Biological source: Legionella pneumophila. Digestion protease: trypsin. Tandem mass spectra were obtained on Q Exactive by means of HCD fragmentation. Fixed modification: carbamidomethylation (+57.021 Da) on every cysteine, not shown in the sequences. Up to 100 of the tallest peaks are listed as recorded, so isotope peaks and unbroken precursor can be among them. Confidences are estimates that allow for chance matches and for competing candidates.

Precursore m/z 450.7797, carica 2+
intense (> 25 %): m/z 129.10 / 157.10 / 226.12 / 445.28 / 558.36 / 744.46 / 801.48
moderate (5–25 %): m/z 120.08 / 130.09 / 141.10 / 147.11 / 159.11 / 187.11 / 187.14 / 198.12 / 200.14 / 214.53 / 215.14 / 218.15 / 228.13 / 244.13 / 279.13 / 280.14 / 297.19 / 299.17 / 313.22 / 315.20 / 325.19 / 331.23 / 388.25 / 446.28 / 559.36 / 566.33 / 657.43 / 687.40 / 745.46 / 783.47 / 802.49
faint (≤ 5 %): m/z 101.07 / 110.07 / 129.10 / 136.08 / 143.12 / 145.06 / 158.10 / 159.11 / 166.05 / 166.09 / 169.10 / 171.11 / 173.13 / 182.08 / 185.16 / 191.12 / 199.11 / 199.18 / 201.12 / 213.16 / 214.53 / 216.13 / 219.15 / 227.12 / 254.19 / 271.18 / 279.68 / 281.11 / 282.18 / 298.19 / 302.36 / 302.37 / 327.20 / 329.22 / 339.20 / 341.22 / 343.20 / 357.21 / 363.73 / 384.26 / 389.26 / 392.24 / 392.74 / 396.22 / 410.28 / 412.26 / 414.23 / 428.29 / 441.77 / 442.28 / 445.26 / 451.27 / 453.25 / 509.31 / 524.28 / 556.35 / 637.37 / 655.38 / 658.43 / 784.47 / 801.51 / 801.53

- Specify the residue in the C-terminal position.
  That is lysine (K).

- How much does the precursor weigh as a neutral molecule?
  Taking the proton mass 1.00728 off the m/z and then multiplying by 2 gives 899.545 Da.

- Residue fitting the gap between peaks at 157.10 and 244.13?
  Subtraction gives 87.03, which matches the residue mass of serine (S) (87.03).

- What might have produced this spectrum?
  VGSVIGGLAK [99%]

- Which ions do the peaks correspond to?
  129.10 (a2) | 130.09 (y1-NH3) | 143.12 (int. IG-CO) | 145.06 (int. GS) | 147.11 (y1) | 157.10 (b2) | 158.10 (b2 13C) | 159.11 (int. SV-CO) | 169.10 (int. SV-H2O) | 171.11 (int. IG) | 185.16 (int. VI-CO) | 187.11 (int. SV) | 200.14 (y2-H2O) | 201.12 (y2-NH3) | 213.16 (int. VI) | 216.13 (a3) | 218.15 (y2) | 219.15 (y2 13C) | 226.12 (b3-H2O) | 227.12 (b3-H2O 13C) | 228.13 (int. IGG) | 244.13 (b3) | 279.68 (y6++) | 299.17 (int. GGLA) | 313.22 (y3-H2O) | 315.20 (a4) | 325.19 (b4-H2O) | 327.20 (int. VIGG) | 329.22 (y7++) | 331.23 (y3) | 341.22 (int. IGGL) | 343.20 (b4) | 357.21 (int. GSVI) | 363.73 (y8-H2O++) | 388.25 (y4) | 389.26 (y4 13C) | 392.24 (y9-H2O++) | 392.74 (y9-H2O++ 13C) | 441.77 (parent-H2O++) | 442.28 (parent-H2O++ 13C) | 445.28 (y5) | 446.28 (y5 13C) | 558.36 (y6) | 559.36 (y6 13C) | 657.43 (y7) | 658.43 (y7 13C) | 744.46 (y8) | 745.46 (y8 13C) | 783.47 (y9-H2O) | 784.47 (y9-H2O 13C) | 801.48 (y9) | 802.49 (y9 13C)

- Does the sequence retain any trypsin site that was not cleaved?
  There are none.

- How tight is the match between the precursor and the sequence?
  The m/z calculates to 450.7793, so the error is +0.9 ppm.

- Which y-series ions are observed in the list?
  y1, y2, y3, y4, y5, y6, y7, y8 and y9.